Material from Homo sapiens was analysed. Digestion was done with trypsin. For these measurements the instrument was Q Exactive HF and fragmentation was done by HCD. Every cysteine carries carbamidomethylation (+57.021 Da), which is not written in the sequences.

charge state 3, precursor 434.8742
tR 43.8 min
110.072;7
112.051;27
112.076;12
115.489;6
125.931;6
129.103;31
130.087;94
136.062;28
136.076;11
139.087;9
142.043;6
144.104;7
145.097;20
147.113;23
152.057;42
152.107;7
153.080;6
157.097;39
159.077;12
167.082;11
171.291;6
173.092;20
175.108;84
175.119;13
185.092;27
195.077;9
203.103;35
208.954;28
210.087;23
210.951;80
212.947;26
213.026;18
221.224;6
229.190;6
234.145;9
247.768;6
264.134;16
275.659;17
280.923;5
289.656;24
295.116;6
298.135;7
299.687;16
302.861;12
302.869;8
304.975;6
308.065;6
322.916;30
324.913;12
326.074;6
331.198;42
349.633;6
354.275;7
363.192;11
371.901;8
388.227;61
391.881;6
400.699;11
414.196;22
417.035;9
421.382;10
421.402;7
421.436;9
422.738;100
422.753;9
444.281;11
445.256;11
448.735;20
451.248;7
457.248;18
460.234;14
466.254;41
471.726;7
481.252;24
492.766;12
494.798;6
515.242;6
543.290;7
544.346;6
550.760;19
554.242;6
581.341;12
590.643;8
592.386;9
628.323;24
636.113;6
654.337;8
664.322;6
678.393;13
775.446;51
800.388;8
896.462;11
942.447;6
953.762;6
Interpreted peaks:
| m/z | ion |
|---|---|
| 110.072 | immonium H |
| 129.103 | y1-18 |
| 130.087 | y1-17 |
| 145.097 | TA-28 internal |
| 147.113 | y1 |
| 157.097 | y3-18^2 |
| 159.077 | AS internal |
| 173.092 | TA internal |
| 175.108 | a2 |
| 185.092 | b2-18 |
| 203.103 | b2 |
| 234.145 | y2 |
| 308.065 | ASS(ph)-18 internal |
| 326.074 | ASS(ph) internal |
| 331.198 | y3 |
| 388.227 | y7^2 |
| 422.738 | y8-98^2 |
| 444.281 | y4 |
| 445.256 | PPHL internal |
| 466.254 | y9-98^2 |
| 471.726 | y8^2 |
| 515.242 | y9^2 |
| 550.760 | y10^2 |
| 581.341 | y5 |
| 678.393 | y6 |
| 775.446 | y7 |
| 942.447 | y8 |
Proposed peptide: TTASS(ph)PPHLPSK
Confidence: secure, 99%
Mods: phosphorylation on S5
Molecular formula: C53H88N15O21P
Monoisotopic mass: 1301.6017 Da
Intensity explained: 47%
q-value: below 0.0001
Source protein: Probable ubiquitin carboxyl-terminal hydrolase MINDY-4 (MINDY4, Q4G0A6)
Organism: Homo sapiens
Order taken from the database: none